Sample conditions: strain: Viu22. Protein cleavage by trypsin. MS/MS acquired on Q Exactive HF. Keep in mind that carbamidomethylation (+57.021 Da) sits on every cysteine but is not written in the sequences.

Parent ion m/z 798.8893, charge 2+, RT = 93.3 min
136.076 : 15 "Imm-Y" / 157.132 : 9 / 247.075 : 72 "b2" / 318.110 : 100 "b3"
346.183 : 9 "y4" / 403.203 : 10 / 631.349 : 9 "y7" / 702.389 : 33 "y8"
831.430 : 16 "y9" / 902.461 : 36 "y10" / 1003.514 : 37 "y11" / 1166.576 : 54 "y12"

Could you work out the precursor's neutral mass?
1595.764 Da; that is (m/z − 1.00728) times 2.

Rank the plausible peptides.
MDAIYTAEALATGGGR
Probability correct: 99%

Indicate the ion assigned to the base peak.
m/z 318.110 = b3; the first 3 residues (MDA), charge 1+.

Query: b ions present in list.
b2 and b3.

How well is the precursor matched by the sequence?
The deviation from the calculated m/z of 798.8880 is +1.7 ppm.